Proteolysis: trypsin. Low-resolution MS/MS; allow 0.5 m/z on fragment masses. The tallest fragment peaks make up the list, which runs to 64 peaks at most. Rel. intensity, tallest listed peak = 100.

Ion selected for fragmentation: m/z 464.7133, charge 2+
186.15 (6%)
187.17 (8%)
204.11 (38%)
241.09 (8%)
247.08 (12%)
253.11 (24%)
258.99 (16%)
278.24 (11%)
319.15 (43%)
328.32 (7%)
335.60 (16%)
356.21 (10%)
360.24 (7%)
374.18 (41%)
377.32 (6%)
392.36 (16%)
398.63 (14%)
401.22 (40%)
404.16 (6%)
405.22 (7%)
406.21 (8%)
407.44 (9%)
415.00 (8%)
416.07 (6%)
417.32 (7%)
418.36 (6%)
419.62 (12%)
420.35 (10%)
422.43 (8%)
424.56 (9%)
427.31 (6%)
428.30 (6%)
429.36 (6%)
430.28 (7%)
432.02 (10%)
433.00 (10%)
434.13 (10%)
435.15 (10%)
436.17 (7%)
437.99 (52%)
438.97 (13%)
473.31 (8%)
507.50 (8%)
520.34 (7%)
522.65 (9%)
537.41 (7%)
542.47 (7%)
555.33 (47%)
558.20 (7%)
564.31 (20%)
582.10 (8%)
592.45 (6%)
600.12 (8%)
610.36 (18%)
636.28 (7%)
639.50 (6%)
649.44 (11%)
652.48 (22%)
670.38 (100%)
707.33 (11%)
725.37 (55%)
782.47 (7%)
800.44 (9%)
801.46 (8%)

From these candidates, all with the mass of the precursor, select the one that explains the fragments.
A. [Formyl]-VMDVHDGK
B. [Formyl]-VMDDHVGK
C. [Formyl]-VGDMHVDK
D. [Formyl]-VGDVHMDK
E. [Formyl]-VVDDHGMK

Option A: [Formyl]-VMDVHDGK.

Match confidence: strong, 90%
Annotation: y2-H2O (186.15), y2-NH3 (187.17), y2 (204.11), b2-H2O (241.09), y5^2 (278.24), y3 (319.15), b3-H2O (356.21), b3 (374.18), y7^2 (401.22), b4 (473.31), y5-H2O (537.41), y5 (555.33), b5 (610.36), y6 (670.38), b6-H2O (707.33), b6 (725.37), b7 (782.47)